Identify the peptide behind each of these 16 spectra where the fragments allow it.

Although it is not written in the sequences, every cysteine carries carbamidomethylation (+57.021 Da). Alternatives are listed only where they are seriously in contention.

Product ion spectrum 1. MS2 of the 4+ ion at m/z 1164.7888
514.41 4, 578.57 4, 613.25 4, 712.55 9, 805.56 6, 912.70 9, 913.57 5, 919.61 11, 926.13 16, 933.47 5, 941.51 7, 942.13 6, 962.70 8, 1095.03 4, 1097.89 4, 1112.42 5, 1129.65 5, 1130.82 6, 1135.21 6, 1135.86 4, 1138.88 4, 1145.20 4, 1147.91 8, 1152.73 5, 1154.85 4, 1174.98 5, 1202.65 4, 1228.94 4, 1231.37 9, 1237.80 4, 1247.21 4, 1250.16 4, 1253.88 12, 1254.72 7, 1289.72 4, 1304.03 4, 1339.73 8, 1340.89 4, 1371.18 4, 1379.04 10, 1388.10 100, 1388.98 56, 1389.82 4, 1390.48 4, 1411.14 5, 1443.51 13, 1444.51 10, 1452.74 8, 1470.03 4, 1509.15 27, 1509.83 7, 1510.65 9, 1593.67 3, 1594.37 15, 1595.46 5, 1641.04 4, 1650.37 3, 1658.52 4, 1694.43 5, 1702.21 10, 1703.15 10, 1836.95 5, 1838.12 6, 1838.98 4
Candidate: no peptide assigned

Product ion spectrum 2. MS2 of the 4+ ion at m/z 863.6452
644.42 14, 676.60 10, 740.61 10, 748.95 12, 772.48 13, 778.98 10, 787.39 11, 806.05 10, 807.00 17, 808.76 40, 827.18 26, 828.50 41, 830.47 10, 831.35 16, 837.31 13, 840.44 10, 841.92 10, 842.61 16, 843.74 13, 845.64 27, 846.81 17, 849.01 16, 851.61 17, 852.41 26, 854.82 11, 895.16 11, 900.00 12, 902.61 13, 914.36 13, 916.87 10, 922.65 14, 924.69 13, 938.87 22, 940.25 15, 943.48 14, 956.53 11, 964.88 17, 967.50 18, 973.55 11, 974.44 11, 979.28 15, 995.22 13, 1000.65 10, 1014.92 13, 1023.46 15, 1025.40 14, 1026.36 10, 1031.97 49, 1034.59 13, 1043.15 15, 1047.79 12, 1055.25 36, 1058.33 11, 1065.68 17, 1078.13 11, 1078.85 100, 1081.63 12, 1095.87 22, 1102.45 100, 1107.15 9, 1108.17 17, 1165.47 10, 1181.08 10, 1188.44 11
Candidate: unidentified

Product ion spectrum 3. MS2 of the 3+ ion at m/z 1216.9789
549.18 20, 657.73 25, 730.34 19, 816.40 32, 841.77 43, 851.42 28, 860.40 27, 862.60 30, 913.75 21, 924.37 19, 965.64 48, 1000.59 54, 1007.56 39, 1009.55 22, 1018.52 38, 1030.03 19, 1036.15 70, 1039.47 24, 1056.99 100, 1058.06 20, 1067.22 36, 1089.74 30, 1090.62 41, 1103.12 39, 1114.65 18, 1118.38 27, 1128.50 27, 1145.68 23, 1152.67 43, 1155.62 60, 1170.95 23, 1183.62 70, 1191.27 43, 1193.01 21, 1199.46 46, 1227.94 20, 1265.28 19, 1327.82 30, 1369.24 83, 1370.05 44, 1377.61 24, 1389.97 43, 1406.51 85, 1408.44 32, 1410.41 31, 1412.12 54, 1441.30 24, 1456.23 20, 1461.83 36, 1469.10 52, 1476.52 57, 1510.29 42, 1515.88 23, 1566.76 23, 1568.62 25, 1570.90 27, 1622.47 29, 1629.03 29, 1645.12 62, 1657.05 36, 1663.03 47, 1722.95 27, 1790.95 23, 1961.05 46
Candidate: not identified

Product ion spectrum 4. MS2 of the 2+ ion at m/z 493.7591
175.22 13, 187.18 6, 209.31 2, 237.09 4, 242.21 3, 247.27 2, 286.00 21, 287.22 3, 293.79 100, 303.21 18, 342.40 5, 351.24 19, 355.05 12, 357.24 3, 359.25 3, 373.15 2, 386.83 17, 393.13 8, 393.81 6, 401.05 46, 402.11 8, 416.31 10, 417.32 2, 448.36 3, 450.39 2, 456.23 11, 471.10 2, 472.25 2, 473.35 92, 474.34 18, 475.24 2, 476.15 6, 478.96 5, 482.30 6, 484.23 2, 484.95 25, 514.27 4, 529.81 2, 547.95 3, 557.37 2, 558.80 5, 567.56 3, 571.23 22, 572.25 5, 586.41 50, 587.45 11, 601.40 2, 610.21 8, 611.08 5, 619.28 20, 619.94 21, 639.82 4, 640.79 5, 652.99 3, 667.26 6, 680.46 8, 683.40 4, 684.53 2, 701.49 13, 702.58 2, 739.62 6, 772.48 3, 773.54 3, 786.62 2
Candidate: (-nh3)-CAADLGLKR 99%
Molecular formula: C41H71N13O13S
From protein: Adenosine 5'-monophosphoramidase HINT1 (Hint1, P70349)
Fragment ions: y1+ = 175.22 | b3+ = 286.00 | y5++ = 293.79 | y2+ = 303.21 | y6++ = 351.24 | a4+ = 373.15 | y7++ = 386.83 | b4+ = 401.05 | b4+ M+1 = 402.11 | y3+ = 416.31 | y3+ M+1 = 417.32 | y4-NH3+ = 456.23 | y4+ = 473.35 | y4+ M+1 = 474.34 | precursor-H2O++ = 484.95 | b5+ = 514.27 | b6+ = 571.23 | b6+ M+1 = 572.25 | y5+ = 586.41 | y5+ M+1 = 587.45 | y6-H2O+ = 683.40 | y6+ = 701.49 | y6+ M+1 = 702.58 | y7+ = 772.48

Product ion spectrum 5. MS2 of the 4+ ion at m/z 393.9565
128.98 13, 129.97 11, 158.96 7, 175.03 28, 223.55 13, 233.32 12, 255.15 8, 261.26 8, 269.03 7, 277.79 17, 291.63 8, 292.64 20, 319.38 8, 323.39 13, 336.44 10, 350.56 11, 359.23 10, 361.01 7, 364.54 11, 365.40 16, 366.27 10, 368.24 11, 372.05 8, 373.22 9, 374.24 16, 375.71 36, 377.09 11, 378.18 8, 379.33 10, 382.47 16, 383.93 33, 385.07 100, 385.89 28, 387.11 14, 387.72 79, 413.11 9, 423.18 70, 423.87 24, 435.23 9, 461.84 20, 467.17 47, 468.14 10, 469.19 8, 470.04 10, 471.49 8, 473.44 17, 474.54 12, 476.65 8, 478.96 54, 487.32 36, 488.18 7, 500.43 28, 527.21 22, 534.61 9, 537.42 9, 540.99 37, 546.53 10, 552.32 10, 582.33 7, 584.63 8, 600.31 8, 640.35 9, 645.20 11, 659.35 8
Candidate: no peptide assigned

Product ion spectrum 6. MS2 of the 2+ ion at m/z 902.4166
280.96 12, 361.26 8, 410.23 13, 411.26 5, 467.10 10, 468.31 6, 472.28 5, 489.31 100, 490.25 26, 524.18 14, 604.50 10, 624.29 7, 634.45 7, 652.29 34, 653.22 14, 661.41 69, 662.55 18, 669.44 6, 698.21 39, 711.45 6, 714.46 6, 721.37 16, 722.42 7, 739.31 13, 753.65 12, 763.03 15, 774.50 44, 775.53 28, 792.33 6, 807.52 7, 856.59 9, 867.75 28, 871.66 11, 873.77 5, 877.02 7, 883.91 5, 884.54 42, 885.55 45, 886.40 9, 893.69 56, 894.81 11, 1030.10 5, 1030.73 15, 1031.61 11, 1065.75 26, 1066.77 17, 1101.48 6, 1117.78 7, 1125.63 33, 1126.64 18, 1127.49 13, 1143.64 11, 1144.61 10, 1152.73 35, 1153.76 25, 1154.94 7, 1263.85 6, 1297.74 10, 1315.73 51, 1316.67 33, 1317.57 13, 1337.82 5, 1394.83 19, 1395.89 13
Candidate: (-nh3)-CHEGGQSYKIGDKWR 99%
Molecular formula: C78H114N24O24S
From protein: Fibronectin (Fn1, P11276)
Fragment ions: y2+ = 361.26 | b3+ = 410.23 | b4+ = 467.10 | y3-NH3+ = 472.28 | y3+ = 489.31 | y3+ M+1 = 490.25 | b5+ = 524.18 | y4+ = 604.50 | a6+ = 624.29 | b6-H2O+ = 634.45 | b6+ = 652.29 | b6+ M+1 = 653.22 | y5+ = 661.41 | y5+ M+1 = 662.55 | y11++ = 669.44 | y12++ = 698.21 | a7+ = 711.45 | b7-H2O+ = 721.37 | b7+ = 739.31 | y13-H2O++ = 753.65 | y6+ = 774.50 | y6+ M+1 = 775.53 | y7-NH3+ = 885.55 | y7-NH3+ M+1 = 886.40 | precursor-H2O++ = 893.69 | y8+ = 1065.75 | y8+ M+1 = 1066.77 | b10-H2O+ = 1125.63 | b10-H2O+ M+1 = 1126.64 | b10+ = 1143.64 | b10+ M+1 = 1144.61 | y9+ = 1152.73 | y9+ M+1 = 1153.76 | y10-NH3+ = 1263.85 | b12+ = 1315.73 | b12+ M+1 = 1316.67 | y11+ = 1337.82 | y12+ = 1394.83 | y12+ M+1 = 1395.89

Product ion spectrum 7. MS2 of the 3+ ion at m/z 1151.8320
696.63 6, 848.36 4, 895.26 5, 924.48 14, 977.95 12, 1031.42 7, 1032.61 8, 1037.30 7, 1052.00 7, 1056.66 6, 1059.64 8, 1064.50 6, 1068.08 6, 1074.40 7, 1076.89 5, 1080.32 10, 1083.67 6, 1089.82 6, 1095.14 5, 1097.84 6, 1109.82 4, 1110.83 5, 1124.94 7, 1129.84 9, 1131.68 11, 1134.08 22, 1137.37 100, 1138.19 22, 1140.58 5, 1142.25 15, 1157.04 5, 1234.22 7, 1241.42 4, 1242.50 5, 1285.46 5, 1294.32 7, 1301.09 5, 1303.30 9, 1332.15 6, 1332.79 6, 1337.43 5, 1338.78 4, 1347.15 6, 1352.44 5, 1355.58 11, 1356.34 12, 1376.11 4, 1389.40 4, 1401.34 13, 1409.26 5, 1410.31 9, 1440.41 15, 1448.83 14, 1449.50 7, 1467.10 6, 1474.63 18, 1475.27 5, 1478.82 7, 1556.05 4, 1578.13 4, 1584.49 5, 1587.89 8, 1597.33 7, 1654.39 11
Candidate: unidentified

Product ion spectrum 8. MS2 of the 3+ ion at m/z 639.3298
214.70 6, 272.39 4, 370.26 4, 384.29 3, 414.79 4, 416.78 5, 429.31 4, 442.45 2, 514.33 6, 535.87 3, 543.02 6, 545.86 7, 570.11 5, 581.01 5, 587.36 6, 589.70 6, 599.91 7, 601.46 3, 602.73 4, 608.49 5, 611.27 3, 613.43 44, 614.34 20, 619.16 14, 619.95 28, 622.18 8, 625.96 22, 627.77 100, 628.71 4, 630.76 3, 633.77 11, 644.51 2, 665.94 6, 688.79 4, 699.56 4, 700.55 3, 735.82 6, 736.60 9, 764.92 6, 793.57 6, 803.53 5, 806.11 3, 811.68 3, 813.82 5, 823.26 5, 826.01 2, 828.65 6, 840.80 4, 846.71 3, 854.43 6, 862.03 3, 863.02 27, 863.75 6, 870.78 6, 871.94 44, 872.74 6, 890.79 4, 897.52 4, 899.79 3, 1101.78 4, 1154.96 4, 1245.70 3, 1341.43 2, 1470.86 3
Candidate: no reliable match

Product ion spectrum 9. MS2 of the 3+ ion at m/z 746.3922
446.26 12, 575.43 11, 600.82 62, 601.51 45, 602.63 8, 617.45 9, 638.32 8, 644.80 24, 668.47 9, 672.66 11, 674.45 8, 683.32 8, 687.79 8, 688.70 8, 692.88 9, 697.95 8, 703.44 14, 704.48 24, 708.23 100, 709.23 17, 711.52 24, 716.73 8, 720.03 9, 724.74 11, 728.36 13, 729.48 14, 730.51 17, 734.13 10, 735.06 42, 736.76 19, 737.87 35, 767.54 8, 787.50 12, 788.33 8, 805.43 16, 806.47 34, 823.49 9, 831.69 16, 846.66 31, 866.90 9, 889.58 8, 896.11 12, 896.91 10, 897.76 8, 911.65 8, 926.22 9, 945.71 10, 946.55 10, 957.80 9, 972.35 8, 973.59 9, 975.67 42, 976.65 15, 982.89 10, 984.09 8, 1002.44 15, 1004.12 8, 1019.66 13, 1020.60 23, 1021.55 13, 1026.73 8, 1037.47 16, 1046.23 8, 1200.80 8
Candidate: no peptide assigned

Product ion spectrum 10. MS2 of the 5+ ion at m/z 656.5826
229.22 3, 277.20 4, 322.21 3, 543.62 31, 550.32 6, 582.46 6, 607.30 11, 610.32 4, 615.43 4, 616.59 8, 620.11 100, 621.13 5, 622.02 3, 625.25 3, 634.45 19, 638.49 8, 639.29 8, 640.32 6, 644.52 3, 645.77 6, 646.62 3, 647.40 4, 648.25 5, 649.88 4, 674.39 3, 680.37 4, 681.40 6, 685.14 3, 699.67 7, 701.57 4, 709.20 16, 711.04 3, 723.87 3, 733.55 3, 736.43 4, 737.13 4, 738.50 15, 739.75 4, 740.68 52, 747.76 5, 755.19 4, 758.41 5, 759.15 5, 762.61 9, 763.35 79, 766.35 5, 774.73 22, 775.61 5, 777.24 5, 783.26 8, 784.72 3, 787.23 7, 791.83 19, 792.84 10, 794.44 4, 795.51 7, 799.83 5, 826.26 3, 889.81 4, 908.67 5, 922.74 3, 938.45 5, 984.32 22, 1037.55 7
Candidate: no peptide assigned

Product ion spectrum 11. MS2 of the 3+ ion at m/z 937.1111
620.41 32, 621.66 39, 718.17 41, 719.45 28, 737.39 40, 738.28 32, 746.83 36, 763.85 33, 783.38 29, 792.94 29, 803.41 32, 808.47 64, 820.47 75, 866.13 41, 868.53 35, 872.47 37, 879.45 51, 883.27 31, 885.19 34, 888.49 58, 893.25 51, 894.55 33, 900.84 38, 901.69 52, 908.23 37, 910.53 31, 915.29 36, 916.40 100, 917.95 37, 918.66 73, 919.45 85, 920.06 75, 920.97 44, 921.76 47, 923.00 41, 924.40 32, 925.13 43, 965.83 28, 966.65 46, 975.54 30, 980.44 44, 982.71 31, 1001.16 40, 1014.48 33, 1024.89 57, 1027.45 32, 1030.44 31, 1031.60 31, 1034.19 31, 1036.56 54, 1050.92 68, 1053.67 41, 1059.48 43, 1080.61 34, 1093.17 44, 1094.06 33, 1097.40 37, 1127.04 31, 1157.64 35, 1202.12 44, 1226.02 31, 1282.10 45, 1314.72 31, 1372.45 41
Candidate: unknown

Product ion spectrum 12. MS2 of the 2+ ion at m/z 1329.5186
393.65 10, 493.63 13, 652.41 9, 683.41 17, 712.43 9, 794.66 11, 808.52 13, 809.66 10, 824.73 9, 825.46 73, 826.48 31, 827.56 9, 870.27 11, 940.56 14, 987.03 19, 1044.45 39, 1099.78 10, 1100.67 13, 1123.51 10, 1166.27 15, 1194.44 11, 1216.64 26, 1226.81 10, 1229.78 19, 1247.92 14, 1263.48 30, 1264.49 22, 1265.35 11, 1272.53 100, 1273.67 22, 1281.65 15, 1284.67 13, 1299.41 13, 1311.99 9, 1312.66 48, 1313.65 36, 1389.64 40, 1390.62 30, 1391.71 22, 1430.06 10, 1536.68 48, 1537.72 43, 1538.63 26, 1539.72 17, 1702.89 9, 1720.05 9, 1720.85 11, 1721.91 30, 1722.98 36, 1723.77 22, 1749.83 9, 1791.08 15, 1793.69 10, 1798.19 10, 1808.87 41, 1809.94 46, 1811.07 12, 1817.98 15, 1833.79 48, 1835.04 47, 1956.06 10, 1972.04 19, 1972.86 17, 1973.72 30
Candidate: unknown

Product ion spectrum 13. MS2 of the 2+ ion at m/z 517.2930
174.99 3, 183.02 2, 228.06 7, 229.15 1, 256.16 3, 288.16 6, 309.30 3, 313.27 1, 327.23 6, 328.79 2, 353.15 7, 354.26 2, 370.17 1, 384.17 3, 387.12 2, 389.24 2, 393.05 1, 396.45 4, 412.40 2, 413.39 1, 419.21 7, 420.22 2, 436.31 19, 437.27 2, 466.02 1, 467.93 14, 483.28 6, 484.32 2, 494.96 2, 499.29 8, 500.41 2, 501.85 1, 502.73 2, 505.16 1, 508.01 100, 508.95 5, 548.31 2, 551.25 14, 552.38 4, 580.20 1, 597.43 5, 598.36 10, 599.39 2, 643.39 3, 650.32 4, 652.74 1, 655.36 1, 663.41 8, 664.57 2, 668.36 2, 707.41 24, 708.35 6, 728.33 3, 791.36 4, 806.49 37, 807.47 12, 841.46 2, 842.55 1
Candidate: (ac)-LSSYPRLR 65%; or something unlisted 35%
Fragment ions: y1+ = 174.99 | y2+ = 288.16 | precursor-H2O++ = 508.01 | b6-H2O+ = 728.33 | y6+ = 791.36 | b7-H2O+ = 841.46 | b7-H2O+ M+1 = 842.55

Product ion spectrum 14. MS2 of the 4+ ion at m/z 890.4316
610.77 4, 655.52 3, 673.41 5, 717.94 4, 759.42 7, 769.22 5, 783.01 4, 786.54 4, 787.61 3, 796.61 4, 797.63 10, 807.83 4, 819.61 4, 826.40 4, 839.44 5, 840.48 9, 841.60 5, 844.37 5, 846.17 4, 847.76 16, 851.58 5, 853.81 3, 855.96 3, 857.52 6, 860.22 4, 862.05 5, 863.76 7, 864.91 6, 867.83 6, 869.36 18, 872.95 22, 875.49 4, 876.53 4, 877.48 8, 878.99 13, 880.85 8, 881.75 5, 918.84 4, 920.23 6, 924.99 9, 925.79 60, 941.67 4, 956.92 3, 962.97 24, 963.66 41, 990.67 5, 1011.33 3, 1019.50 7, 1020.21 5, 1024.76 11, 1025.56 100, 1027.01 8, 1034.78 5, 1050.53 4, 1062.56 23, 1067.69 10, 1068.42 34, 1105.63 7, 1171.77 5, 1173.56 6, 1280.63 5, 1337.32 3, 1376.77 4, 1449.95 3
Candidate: unassigned

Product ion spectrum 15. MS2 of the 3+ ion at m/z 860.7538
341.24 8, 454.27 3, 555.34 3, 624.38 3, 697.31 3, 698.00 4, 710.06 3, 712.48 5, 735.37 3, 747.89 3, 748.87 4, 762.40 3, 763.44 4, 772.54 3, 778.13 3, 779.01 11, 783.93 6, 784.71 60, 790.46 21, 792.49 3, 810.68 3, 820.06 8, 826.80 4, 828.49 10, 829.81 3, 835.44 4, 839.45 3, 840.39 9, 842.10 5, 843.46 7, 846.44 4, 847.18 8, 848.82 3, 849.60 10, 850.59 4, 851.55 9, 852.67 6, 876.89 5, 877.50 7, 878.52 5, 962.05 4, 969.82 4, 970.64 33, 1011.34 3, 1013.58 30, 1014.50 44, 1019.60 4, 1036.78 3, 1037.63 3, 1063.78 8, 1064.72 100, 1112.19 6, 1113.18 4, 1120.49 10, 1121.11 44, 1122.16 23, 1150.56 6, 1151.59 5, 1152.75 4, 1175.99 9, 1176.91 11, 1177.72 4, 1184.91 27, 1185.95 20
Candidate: no peptide assigned

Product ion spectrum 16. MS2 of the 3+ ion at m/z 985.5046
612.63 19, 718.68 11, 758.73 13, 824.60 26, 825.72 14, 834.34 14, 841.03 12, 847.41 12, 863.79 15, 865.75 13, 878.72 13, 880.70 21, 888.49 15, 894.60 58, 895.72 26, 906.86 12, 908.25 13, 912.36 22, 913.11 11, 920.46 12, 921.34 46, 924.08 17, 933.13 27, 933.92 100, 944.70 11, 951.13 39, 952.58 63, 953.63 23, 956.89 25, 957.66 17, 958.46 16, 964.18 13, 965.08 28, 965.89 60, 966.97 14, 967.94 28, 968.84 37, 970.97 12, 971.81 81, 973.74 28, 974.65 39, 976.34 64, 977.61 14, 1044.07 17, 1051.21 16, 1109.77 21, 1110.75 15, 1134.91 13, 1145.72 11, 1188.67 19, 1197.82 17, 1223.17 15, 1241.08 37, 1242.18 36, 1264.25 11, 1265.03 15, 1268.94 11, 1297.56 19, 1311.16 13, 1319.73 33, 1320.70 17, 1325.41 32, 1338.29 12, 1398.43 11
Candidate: no peptide assigned

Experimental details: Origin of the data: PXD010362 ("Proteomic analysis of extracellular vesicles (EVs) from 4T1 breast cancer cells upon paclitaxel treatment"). Taxon: Mus musculus. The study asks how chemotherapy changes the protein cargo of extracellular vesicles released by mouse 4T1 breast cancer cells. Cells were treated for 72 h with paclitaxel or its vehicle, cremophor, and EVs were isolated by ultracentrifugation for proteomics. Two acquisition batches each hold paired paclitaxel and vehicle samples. EVs isolated from conditioned EV-depleted medium by sequential ultracentrifugation; 17 µg protein digested in solution, StageTip desalted; nano-RP LC (Ultimate 3000) coupled to LTQ Orbitrap Elite, LC-MS/MS. Mass spectrometer: LTQ Orbitrap Elite. Low-resolution MS/MS; allow 0.5 m/z on fragment masses.